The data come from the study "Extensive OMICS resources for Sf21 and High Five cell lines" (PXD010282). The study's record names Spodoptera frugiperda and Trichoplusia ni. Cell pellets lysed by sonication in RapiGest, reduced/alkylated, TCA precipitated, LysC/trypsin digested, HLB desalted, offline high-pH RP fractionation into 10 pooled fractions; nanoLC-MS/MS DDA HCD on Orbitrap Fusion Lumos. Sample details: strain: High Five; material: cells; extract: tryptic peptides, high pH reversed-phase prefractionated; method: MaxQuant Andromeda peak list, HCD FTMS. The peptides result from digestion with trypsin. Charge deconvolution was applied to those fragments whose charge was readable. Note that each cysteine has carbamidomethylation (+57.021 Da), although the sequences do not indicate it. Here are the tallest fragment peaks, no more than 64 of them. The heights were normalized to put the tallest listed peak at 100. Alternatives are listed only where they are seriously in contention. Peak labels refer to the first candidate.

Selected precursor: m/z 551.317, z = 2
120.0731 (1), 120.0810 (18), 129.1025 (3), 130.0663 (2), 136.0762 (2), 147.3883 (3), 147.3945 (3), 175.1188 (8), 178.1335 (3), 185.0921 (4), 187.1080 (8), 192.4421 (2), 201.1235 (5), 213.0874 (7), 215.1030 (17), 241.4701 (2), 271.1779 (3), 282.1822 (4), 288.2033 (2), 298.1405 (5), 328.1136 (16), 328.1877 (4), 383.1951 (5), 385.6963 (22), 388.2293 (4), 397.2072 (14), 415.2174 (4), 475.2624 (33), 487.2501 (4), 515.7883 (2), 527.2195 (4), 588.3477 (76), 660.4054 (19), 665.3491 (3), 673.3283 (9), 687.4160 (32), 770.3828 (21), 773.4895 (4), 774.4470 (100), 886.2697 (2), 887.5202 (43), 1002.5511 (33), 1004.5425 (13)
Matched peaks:
175.12	y(1)
388.23	y(3)
475.26	y(4)
588.35	y(5)
687.42	y(6)
774.45	y(7)
887.52	y(8)
1002.55	y(9)
215.10	b(2)
328.19	b(3)
415.22	b(4)
397.21	b(4)-H2O
187.11	a(2)
201.12	internal IS
Hits:
1. VDISVLSVNR (almost certain)
Intensity explained: 67%
Cleavages seen: 8 of 9
From protein: Cadherin-87A (LOC113493375, A0A7E5VFQ9)
Position in protein: 1210-1219
Protein's organism: Trichoplusia ni
Measured neutral mass: 1100.619 Da
Residues the ladder does not order: V8-N9